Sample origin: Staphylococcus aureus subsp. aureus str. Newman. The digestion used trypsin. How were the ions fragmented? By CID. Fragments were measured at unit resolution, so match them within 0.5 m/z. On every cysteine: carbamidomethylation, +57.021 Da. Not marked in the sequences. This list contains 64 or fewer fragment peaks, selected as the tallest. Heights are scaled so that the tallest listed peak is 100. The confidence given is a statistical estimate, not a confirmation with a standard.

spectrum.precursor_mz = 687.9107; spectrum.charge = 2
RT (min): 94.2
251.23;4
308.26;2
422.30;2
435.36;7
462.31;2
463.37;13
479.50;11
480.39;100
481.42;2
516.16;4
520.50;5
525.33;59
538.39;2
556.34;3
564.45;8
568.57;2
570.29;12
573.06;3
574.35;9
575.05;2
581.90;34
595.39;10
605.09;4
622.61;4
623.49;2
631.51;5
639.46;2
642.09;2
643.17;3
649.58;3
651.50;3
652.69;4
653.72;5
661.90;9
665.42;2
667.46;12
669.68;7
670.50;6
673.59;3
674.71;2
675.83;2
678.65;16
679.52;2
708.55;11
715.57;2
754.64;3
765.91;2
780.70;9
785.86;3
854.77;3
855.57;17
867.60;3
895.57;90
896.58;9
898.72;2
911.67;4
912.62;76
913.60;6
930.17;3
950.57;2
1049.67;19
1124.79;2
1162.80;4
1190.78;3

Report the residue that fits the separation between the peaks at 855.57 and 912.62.
Peak-to-peak difference 57.05; matches glycine (G), residue mass 57.02.

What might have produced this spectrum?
{"LVIHGFLDPVVR(+10)": 0.99}

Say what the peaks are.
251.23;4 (unassigned)
308.26;2 (b3-18)
422.30;2 (unassigned)
435.36;7 (a4)
462.31;2 (y4-18)
463.37;13 (b4)
479.50;11 (unassigned)
480.39;100 (y4)
481.42;2 (y4 iso1)
516.16;4 (unassigned)
520.50;5 (b5)
525.33;59 (y9^2+)
538.39;2 (unassigned)
556.34;3 (unassigned)
564.45;8 (unassigned)
568.57;2 (unassigned)
570.29;12 (unassigned)
573.06;3 (unassigned)
574.35;9 (unassigned)
575.05;2 (unassigned)
581.90;34 (y10^2+)
595.39;10 (y5)
605.09;4 (unassigned)
622.61;4 (unassigned)
623.49;2 (unassigned)
631.51;5 (y11^2+)
639.46;2 (a6)
642.09;2 (unassigned)
643.17;3 (unassigned)
649.58;3 (unassigned)
651.50;3 (unassigned)
652.69;4 (unassigned)
653.72;5 (unassigned)
661.90;9 (unassigned)
665.42;2 (unassigned)
667.46;12 (b6)
669.68;7 (unassigned)
670.50;6 (unassigned)
673.59;3 (unassigned)
674.71;2 (unassigned)
675.83;2 (unassigned)
678.65;16 (unassigned)
679.52;2 (unassigned)
708.55;11 (y6)
715.57;2 (unassigned)
754.64;3 (unassigned)
765.91;2 (unassigned)
780.70;9 (b7)
785.86;3 (unassigned)
854.77;3 (unassigned)
855.57;17 (y7)
867.60;3 (a8)
895.57;90 (b8)
896.58;9 (b8 iso1)
898.72;2 (unassigned)
911.67;4 (unassigned)
912.62;76 (y8)
913.60;6 (y8 iso1)
930.17;3 (unassigned)
950.57;2 (unassigned)
1049.67;19 (y9)
1124.79;2 (unassigned)
1162.80;4 (unassigned)
1190.78;3 (b11)

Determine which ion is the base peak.
m/z 480.39 is y4: the last 4 residues (PVVR), charge 1+.

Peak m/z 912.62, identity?
The peak at m/z 912.62 is the ion y8, which here means the last 8 residues (GFLDPVVR), charge 1+.

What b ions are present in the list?
b4, b5, b6, b7, b8 and b11.

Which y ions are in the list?
y4, y5, y6, y7, y8, y9, y10 and y11.